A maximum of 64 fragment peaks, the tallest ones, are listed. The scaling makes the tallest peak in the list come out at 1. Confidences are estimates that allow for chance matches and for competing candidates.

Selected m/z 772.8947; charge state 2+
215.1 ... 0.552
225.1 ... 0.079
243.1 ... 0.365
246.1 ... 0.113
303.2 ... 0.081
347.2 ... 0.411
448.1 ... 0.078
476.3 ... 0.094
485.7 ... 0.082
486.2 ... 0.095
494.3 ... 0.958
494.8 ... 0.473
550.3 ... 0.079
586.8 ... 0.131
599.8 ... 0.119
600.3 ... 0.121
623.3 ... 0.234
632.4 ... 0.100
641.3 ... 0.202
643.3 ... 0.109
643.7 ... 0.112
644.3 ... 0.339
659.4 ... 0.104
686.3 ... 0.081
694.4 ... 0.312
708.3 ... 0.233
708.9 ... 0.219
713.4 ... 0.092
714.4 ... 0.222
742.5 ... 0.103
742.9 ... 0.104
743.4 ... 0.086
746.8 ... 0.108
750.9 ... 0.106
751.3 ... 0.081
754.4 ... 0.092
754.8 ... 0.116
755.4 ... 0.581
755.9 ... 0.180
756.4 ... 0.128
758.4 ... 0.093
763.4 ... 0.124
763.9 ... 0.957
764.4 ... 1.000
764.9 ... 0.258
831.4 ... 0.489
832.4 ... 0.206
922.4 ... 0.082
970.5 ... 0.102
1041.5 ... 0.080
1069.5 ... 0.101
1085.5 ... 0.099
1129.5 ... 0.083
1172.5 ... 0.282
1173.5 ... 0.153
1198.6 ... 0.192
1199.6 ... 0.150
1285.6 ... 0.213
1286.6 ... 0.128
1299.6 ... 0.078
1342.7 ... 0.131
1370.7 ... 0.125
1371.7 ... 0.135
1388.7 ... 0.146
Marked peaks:
  246.1 y2 +AR
  347.2 y3 +T
  476.3 y4 +E
  623.3 y5 +F
  694.4 y6 +A
  831.4 y7 +H
  494.3 y8²⁺ +R
  708.3 y12²⁺
  243.1 b2 +EI
  714.4 b6
  922.4 b8 +HA
  1069.5 b9 +F
  1198.6 b10 +E
  599.8 b10²⁺
  1299.6 b11 +T
  1370.7 b12 +A
  970.5 y8-NH3
  1085.5 y9-NH3
  1172.5 y10-NH3
  1285.6 y11-NH3
  225.1 b2-H2O
  215.1 a2
  1041.5 a9
  1342.7 a12
  763.9 prec-H2O²⁺
  832.4 y7+i
  1173.5 y10-NH3+i
  1199.6 b10+i
  1286.6 y11-NH3+i
  1371.7 b12+i
Call: EILSDRHAFETAR
Confidence: 0.99
Formula: C66H105N21O22 | Theoretical neutral mass: 1543.7743 Da | Precursor mass error: +0.4 ppm | Matched intensity: 56% | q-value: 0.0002 | From protein: Serine/threonine-protein phosphatase 1 regulatory subunit 10 (PPP1R10, Q96QC0) | Location: 436-448 | Organism: Homo sapiens

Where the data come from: Species of origin: Homo sapiens. Sample details: strain: HEK293A; material: cells; genotype: co-transfected NTD-RRP1B and CTD-PP1g split TurboID; treatment: biotin labeling; time: 4 h biotin labeling; extract: streptavidin affinity purification, on-bead digestion. Enzyme used for proteolysis: trypsin. The fragmentation method was HCD, and the measurements were made on LTQ Orbitrap. Fragment tolerance: 0.5 m/z.